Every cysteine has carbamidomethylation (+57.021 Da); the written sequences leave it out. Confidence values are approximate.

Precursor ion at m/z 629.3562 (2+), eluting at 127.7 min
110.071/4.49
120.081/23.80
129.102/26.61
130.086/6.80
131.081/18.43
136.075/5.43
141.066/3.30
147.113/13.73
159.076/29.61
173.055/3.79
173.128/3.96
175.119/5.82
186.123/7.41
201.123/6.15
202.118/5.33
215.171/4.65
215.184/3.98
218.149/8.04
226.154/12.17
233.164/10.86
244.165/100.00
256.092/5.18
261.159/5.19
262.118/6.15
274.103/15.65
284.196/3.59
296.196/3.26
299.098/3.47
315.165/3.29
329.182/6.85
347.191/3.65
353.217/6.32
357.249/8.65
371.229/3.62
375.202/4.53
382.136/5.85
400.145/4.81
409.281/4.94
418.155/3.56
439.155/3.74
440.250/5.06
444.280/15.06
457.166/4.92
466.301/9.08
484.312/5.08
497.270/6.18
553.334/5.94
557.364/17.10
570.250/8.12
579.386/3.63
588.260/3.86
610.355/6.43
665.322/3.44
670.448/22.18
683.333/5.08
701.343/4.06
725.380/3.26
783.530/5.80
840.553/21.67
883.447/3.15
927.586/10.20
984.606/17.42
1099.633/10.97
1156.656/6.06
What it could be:
* TGDGSGLLLSIPK, 99%
Formula: C55H96N14O19 | Error: +0.2 ppm | Share of listed intensity explained: 70% | Backbone bonds with an ion: 12 of 12 | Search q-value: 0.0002
Matched peaks:
y1: 147.113
y2: 244.165
y3: 357.249
y4: 444.280
y5: 557.364
y6: 670.448
y7: 783.530
y8: 840.553
y9: 927.586
y10: 984.606
y11: 1099.633
y12: 1156.656
b2: 159.076
b3: 274.103
b5: 418.155
b7: 588.260
b8: 701.343
y1-H2O: 129.102
y1-NH3: 130.086
y2-H2O: 226.154
b2-H2O: 141.066
b3-H2O: 256.092
b5-H2O: 400.145
b6-H2O: 457.166
b7-H2O: 570.250
b8-H2O: 683.333
b10-H2O: 883.447
a2: 131.081
internal-GD: 173.055
internal-LS-CO: 173.128
internal-LS: 201.123
internal-GLL: 284.196
internal-GSGL: 315.165
internal-SGLL: 371.229

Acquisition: Conditions of this sample: organism: microbial mat metagenome (Epsilon- and Gammaproteobacteria); material: filamentous microbial biofilm; setting: shallow-water marine gas vent, about 3 m depth; extract: total protein, Laemmli buffer and urea, in-gel trypsin digest; method: label-free nanoLC-MS/MS, C18, Q Exactive HF, data-dependent acquisition. Digestion: trypsin.